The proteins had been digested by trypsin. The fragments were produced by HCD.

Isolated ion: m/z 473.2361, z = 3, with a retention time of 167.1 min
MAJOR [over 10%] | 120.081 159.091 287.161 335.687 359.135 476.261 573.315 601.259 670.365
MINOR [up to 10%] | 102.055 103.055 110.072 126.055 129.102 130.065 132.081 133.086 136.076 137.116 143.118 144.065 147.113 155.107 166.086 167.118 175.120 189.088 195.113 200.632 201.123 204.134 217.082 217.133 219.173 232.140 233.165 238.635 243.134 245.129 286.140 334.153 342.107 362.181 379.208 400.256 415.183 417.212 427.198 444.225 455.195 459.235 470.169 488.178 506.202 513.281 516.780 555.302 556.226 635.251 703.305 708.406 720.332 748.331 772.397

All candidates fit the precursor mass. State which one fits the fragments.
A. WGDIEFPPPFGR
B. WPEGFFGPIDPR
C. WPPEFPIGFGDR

A
Counting the matched b and y ions gives 12 for A, 1 for B and 1 for C.

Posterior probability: 0.99
Explained peaks:
102.055: Imm-E
120.081: Imm-F
159.091: Imm-W
167.118: int. PP-28
175.120: y1
195.113: int. PP
217.133: int. FP-28
232.140: y2
238.635: y4^2
243.134: int. IE
245.129: int. FP
286.140: int. GDI
287.161: y5^2
335.687: y6^2
359.135: b3
362.181: y3-17
379.208: y3
415.183: int. GDIE
459.235: y4-17
476.261: y4
573.315: y5
601.259: b5
670.365: y6
720.332: a6
748.331: b6